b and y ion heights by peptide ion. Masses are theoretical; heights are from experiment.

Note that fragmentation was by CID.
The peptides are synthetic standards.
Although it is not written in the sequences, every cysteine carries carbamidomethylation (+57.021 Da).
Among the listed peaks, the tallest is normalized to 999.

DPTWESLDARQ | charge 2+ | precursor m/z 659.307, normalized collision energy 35
213.09 54 b2+
301.67 18 y5++
303.18 89 y2+
314.13 161 b3+
345.18 107 y6++
374.21 339 y3+
409.70 54 y7++
489.24 375 y4+
500.21 321 b4+
502.74 54 y8++
553.27 285 y9++
586.27 339 b10++
601.79 196 y10++
602.33 678 y5+
629.26 696 b5+
689.36 714 y6+
716.29 125 b6+
818.40 999 y7+
829.37 214 b7+
944.40 268 b8+
1004.48 375 y8+
1015.44 89 b9+
1105.53 107 y9+
1171.54 196 b10+

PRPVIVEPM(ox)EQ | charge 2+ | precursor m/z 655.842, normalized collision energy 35
254.16 80 b2+
276.12 10 y2+
423.15 30 y3+
450.28 50 b4+
518.29 40 b9++
520.21 679 y4+
563.37 170 b5+
582.81 260 b10++
662.43 250 b6+
748.32 50 y6+
791.48 999 b7+
861.40 30 y7+
888.53 10 b8+
1035.57 100 b9+
1057.52 130 y9+
1164.61 90 b10+

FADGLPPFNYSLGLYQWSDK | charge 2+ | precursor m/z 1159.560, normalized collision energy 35
504.25 20 b5+
535.25 10 y4+
826.37 40 y6+
907.94 999 y15++
939.46 20 y7+
996.48 50 y8+
1050.51 30 y18++
1122.53 20 b10+
1196.59 40 y10+
1322.64 20 b12+
1359.66 30 y11+
1473.70 20 y12+
1492.75 20 b14+
1655.81 10 b15+
1717.82 20 y14+
1783.87 10 b16+
1814.87 180 y15+

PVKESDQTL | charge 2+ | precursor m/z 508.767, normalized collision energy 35
197.13 266 b2+
233.15 333 y2+
325.22 133 b3+
361.21 133 y3+
443.22 999 b8++
454.27 133 b4+
460.24 466 y8++
476.24 133 y4+
541.30 133 b5+
656.33 400 b6+
784.38 666 b7+
820.40 866 y7+
885.43 133 b8+
919.47 67 y8+

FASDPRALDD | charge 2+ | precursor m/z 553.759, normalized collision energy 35
219.11 290 b2+
249.07 90 y2+
306.14 70 b3+
343.68 30 y6++
362.16 20 y3+
401.19 10 y7++
421.17 460 b4+
429.73 30 b8++
433.19 10 y4+
444.71 120 y8++
480.23 60 y9++
487.24 360 b9++
518.22 50 b5+
589.29 10 y5+
674.33 30 b6+
686.35 989 y6+
745.36 40 b7+
801.37 130 y7+
858.45 180 b8+
888.41 999 y8+
959.44 40 y9+
973.47 30 b9+

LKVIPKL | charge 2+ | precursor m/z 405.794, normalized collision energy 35
132.10 40 y1+
242.19 420 b2+
260.20 50 y2+
340.25 170 b6++
341.25 150 b3+
349.25 410 y6++
357.25 609 y3+
454.34 190 b4+
470.33 230 y4+
551.39 80 b5+
569.40 999 y5+
679.49 110 b6+
697.50 70 y6+

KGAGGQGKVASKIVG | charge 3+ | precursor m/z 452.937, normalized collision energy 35
175.11 90 y2+
186.12 40 b2+
257.16 10 b3+
288.19 30 y3+
314.18 20 b4+
337.22 40 y7++
342.69 50 b8++
371.20 30 b5+
392.23 200 b9++
401.26 40 y8++
416.29 70 y4+
427.75 609 b10++
429.77 120 y9++
471.26 60 b11++
493.80 20 y10++
499.26 150 b6+
503.32 160 y5+
522.31 170 y11++
535.31 270 b12++
550.82 190 y12++
556.28 120 b7+
574.36 799 y6+
586.34 160 y13++
591.85 380 b13++
614.85 999 y14++
641.39 20 b14++
673.42 140 y7+
684.38 110 b8+
783.45 20 b9+
941.52 20 b11+

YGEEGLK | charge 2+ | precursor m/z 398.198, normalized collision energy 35
147.11 110 y1+
221.09 210 b2+
260.20 30 y2+
316.67 10 y6++
317.22 180 y3+
350.13 70 b3+
446.26 180 y4+
479.18 60 b4+
575.30 490 y5+
632.33 999 y6+
649.28 50 b6+

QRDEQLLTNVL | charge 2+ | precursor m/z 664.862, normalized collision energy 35
231.17 20 y2+
345.21 10 y3+
442.24 20 b7++
446.26 80 y4+
492.76 30 b8++
529.24 20 b4+
549.78 210 b9++
559.34 40 y5+
599.31 999 b10++
770.38 60 b6+
883.46 170 b7+
984.51 90 b8+
1098.55 40 b9+

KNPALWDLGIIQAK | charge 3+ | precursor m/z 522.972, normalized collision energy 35
218.15 30 y2+
243.15 10 b2+
286.69 60 y5++
315.20 40 y6++
346.21 120 y3+
355.70 80 b6++
371.74 170 y7++
411.24 20 b4+
413.22 150 b7++
429.26 70 y8++
459.29 689 y4+
469.76 539 b8++
498.27 370 b9++
554.81 270 b10++
572.38 230 y5+
578.84 20 y10++
611.35 190 b11++
629.40 999 y6+
662.88 10 y12++
675.38 140 b12++
710.40 120 b6+
719.91 10 y13++
742.48 90 y7+
825.43 300 b7+
857.51 40 y8+
938.51 30 b8+
995.53 60 b9+
1108.61 10 b10+

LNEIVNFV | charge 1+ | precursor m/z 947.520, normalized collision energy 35
357.18 180 b3+
379.20 20 y3+
470.26 100 b4+
478.27 90 y4+
569.33 250 b5+
591.35 30 y5+
683.37 270 b6+
720.39 40 y6+
830.44 999 b7+

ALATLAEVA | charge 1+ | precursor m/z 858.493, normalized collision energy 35
470.30 40 b5+
541.33 50 b6+
603.33 20 y6+
670.38 260 b7+
674.37 30 y7+
769.45 999 b8+

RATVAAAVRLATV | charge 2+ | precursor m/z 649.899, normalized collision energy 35
329.19 26 b3+
370.72 51 b8++
428.26 26 b4+
448.77 282 b9++
485.81 51 y10++
499.30 102 b5+
505.32 154 b10++
536.33 51 y11++
540.84 179 b11++
559.36 77 y5+
570.34 154 b6+
571.85 102 y12++
591.36 589 b12++
641.37 999 b7+
658.42 26 y6+
729.46 51 y7+
740.44 128 b8+
800.50 128 y8+
871.54 154 y9+
970.60 77 y10+
1071.65 154 y11+
1142.69 179 y12+

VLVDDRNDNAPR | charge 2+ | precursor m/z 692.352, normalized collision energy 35
213.16 20 b2+
272.17 60 y2+
343.21 50 y3+
421.71 709 y7++
457.25 979 y4+
479.23 939 y8++
536.74 70 y9++
542.28 10 b5+
572.28 50 y5+
586.28 50 y10++
642.82 40 y11++
686.32 70 y6+
698.38 20 b6+
812.43 20 b7+
842.42 10 y7+
927.45 999 b8+
1041.50 50 b9+
1112.53 150 b10+
1209.59 30 b11+